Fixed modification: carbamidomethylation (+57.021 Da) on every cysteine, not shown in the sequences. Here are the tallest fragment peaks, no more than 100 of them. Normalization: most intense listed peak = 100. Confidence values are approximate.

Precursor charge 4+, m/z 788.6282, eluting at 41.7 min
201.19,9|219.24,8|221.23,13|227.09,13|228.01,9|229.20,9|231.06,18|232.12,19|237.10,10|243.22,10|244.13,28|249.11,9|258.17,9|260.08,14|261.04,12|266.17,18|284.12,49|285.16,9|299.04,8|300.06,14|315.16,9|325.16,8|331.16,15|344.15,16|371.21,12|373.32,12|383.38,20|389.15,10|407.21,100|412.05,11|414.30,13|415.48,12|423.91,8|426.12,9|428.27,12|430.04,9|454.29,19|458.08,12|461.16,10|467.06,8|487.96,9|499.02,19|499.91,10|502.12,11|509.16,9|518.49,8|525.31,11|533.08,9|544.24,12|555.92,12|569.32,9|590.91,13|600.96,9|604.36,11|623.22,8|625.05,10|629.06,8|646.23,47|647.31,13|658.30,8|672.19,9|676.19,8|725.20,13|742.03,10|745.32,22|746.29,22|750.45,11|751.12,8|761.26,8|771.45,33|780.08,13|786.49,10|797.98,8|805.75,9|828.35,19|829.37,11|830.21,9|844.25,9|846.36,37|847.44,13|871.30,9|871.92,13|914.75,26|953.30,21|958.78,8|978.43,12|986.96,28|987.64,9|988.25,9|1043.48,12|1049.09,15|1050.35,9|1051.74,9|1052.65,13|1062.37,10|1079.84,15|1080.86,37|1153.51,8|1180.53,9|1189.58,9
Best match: KDIAAFVTFGEGSSNQGDFHEGANFAAVHK
How sure: near certain, 99%
Mods: none
Chemical formula: C140H203N39O45
Monoisotopic mass: 3150.4795 Da
Error: +1.3 ppm
Matched intensity: 27%
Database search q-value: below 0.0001
From protein: 2-oxoisovalerate dehydrogenase subunit alpha (bfmBAA, P37940)
Location: 144-173
Observed mass: 3150.484 Da
Assigned peaks: b2 244.13, y2 284.12, b7²⁺ 373.32, y3 383.38, b8²⁺ 423.91, b4 428.27, y4 454.29, y5 525.31, b6-NH3 629.06, b6 646.23, b6 M+1 647.31, y6 672.19, b7 745.32, y7 786.49, b8 846.36, b8 M+1 847.44, y16²⁺ 871.30, y10 1043.48, y20²⁺ 1051.74, y21²⁺ 1079.84, y22²⁺ 1153.51, y11 1180.53

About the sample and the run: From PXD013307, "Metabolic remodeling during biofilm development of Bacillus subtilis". Sample: Bacillus subtilis subsp. subtilis NCIB 3610 = ATCC 6051 = DSM 10. Sample conditions: strain: NCIB 3610; material: pellicle biofilm cells; time: 28 h. Digestion enzyme: trypsin. Fragmentation | HCD. Fragments were measured at unit resolution, so match them within 0.5 m/z.